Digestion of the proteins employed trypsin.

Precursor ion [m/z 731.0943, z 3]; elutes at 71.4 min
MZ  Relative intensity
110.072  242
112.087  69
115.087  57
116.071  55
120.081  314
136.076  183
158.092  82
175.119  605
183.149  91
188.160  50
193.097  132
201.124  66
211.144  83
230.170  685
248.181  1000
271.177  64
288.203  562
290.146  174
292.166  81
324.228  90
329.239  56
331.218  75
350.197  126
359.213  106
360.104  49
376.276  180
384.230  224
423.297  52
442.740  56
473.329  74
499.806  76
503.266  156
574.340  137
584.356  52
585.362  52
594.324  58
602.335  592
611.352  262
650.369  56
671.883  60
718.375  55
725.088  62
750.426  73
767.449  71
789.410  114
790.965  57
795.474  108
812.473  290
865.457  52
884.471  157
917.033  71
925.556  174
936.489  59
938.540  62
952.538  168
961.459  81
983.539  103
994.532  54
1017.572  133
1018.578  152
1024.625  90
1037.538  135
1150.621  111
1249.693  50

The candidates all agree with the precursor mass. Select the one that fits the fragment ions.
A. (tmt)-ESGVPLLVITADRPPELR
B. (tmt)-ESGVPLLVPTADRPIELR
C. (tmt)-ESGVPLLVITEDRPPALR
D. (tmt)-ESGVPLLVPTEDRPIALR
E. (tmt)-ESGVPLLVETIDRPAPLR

Select A ((tmt)-ESGVPLLVITADRPPELR). b and y ions that find a matching peak: 15 for A, 11 for B, 11 for C, 11 for D and 11 for E.

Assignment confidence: high
Ions assigned: cleaved tag (230.17) | y1 (175.12) | b4 (602.34) | y2 (288.20) | b6 (812.47) | y5 (611.35) | y6(2+) (384.23) | b7 (925.56) | b16(2+) (952.54) | b3 (503.27) | a4 (574.34) | y9-NH3 (1037.54) | y10-NH3 (1150.62) | y14(2+) (795.47) | b1 (359.21) | internal PL-CO (183.15) | b8 (1024.63) | internal PLL (324.23) | internal PL (211.14) | y1-NH3 (158.09) | a1 (331.22) | y6-NH3 (750.43) | y17(2+) (917.03) | y6 (767.45) | Imm-R-NH3 (112.09) | y2-NH3 (271.18) | precursor-H2O(3+) (725.09) | y8-NH3 (936.49) | y5-NH3 (594.32) | b13(2+) (790.97) | y7-NH3 (865.46) | internal VPLL (423.30) | y11-NH3 (1249.69)